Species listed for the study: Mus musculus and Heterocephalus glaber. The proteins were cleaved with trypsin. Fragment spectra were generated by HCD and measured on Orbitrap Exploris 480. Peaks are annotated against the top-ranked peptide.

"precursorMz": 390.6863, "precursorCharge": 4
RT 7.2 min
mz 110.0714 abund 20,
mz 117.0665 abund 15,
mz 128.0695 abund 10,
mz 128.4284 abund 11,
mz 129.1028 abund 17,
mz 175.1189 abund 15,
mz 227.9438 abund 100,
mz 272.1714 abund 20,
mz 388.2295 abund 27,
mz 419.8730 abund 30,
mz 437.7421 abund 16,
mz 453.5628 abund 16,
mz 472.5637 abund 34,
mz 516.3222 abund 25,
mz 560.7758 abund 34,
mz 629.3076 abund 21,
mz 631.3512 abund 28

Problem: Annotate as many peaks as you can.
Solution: {"110.0714": "Imm-H", "117.0665": "a2+", "175.1189": "y1+", "388.2295": "y3+", "419.8730": "y10+++", "437.7421": "y7++", "453.5628": "y11+++", "472.5637": "y12+++", "516.3222": "y4+", "560.7758": "y9++", "629.3076": "y10++", "631.3512": "y5+"}

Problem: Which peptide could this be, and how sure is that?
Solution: GSGTHMN(deam)DKDKNVR
Reliability: 98%

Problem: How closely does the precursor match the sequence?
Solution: Error +0.2 ppm vs. calculated m/z 390.6862.

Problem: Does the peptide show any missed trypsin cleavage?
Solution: 2 skipped, after K9 and K11.